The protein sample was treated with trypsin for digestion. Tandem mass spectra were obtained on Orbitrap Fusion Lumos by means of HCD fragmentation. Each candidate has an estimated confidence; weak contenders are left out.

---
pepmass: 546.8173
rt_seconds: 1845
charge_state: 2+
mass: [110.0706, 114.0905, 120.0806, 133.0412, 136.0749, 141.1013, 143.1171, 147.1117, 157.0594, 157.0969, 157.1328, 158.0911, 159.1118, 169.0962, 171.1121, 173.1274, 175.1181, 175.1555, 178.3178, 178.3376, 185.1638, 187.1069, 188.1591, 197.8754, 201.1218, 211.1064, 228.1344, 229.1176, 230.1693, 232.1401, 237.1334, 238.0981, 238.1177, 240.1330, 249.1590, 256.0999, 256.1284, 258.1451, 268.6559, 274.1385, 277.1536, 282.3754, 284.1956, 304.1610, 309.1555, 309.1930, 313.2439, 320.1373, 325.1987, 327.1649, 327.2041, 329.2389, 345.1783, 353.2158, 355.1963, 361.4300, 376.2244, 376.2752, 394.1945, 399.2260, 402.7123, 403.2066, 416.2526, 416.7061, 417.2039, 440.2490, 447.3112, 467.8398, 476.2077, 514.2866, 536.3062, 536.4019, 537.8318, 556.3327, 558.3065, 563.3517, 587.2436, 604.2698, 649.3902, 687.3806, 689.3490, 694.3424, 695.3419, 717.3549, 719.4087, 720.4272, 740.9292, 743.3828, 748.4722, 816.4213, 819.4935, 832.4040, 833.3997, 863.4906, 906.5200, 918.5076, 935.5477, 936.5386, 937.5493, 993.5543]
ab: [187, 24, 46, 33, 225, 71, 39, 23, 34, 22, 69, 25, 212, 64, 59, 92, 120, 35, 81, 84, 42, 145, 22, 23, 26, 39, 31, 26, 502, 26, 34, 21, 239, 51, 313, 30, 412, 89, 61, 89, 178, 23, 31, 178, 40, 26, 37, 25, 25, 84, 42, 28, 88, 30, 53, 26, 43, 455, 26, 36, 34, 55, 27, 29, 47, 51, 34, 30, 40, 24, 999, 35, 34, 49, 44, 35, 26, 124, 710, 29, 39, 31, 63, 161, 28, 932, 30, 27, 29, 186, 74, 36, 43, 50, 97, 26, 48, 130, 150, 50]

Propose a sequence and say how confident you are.
VSSVALC[Carbamidomethyl]K[TMT6plex]
Confidence in the match: 0.99

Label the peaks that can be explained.
* 376.2752 = y1
* 536.3062 = y2
* 649.3902 = y3
* 720.4272 = y4
* 819.4935 = y5
* 906.5200 = y6
* 993.5543 = y7
* 187.1069 = b2
* 274.1385 = b3
* 717.3549 = b7
* 169.0962 = b2-H2O
* 256.1284 = b3-H2O
* 355.1963 = b4-H2O
* 159.1118 = a2
* 143.1171 = int VA-CO
* 171.1121 = int VA
* 240.1330 = int SVA-H2O
* 258.1451 = int SVA
* 284.1956 = int VAL
* 345.1783 = int SSVA
* 133.0412 = imm C(cam)
* 230.1693 = intact tag

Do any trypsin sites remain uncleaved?
Missed sites: 0.